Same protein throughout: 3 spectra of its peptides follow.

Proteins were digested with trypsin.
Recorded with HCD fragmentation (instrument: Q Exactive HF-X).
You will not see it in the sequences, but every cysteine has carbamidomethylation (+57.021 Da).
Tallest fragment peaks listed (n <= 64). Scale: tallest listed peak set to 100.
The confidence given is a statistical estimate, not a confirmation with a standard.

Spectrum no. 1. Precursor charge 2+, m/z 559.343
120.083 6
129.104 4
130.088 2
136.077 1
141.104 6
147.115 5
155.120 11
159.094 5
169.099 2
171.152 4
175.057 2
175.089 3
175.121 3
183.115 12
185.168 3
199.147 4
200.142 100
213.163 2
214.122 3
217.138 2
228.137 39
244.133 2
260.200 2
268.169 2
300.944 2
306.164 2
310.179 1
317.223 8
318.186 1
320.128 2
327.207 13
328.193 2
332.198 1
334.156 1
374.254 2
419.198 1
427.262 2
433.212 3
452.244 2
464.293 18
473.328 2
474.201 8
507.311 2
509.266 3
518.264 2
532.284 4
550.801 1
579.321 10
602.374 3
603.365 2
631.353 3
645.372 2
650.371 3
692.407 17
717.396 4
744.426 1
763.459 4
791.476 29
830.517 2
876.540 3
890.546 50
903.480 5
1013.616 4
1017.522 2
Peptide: NIVVIDFGLK
Match confidence: secure
Matched peaks: 200.14 is a2 | 890.55 is y8 | 228.14 is b2 | 791.48 is y7 | 464.29 is y4 | 692.41 is y6 | 327.21 is b3 | 579.32 is y5 | 317.22 is y3 | 120.08 is F immonium | 147.12 is y1 | 129.10 is y1-H2O | 171.15 is int(VV-CO) | 199.15 is int(VV) | 185.17 is int(IV-CO) | 433.21 is int(IDFG) | 320.13 is int(DFG) | 213.16 is int(IV) | 260.20 is y2 | 130.09 is y1-NH3 | 427.26 is int(VVID) | 328.19 is int(VID) | 310.18 is b3-NH3 | 318.19 is int(FGL)

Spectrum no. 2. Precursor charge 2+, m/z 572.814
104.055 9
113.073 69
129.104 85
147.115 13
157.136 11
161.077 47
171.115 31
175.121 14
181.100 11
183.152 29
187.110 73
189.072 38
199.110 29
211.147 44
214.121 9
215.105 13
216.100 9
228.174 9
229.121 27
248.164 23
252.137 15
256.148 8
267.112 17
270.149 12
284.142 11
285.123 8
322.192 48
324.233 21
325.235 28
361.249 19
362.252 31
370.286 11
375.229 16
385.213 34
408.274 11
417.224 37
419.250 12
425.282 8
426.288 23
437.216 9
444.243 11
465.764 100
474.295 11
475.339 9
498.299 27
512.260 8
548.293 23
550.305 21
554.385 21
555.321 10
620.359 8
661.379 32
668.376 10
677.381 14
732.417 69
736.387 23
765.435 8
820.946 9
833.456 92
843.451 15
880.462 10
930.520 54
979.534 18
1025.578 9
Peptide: DVPTALEMIR
Match confidence: secure
Matched peaks: 465.76 is y8^2 | 187.11 is a2 | 732.42 is y6 | 930.52 is y8 | 322.19 is y5-H2O^2 | 661.38 is y5 | 548.29 is y4 | 252.14 is int(PTA-H2O) | 175.12 is y1 | 215.11 is b2 | 419.25 is y3 | 270.15 is int(PTA) | 104.06 is M immonium

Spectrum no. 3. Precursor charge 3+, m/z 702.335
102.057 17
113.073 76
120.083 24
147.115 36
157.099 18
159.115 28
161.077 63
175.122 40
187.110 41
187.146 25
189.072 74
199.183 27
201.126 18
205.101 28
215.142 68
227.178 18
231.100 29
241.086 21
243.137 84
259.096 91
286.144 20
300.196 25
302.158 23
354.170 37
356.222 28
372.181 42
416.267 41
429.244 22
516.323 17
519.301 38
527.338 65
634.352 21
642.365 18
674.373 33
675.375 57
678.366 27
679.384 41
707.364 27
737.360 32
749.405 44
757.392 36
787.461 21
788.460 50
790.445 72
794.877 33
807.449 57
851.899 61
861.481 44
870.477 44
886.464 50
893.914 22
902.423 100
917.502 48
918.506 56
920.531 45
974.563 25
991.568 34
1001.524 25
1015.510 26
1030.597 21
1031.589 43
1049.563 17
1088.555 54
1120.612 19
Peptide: GMITNDTEDLEHAFDQLR
Match confidence: secure
Matched peaks: 902.42 is y15^2 | 189.07 is b2 | 161.08 is a2 | 851.90 is y14^2 | 886.46 is y7 | 749.41 is y6 | 416.27 is y3 | 175.12 is y1 | 794.88 is y13^2 | 737.36 is y12^2 | 678.37 is y5 | 1015.51 is y8 | 120.08 is F immonium | 302.16 is b3 | 893.91 is y15-NH3^2 | 102.06 is E immonium
Apparently also in the isolation window: SVLELAGVADITSK, 2+, precursor 701.90. Ions: 147.12 is y1 | 187.11 is b2 | 300.20 is b3 | 634.35 is y6 | 790.45 is y8 | 861.48 is y9 | 974.56 is y10

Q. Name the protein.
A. Carbamoyl phosphate synthase small chain (carA, A0AAW8RB99, Carnobacterium divergens).

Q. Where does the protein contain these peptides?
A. GMITNDTEDLEHAFDQLR (128-145), NIVVIDFGLK (171-180), DVPTALEMIR (225-234).

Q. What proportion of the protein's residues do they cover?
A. Covered residues: 38/362 (10%).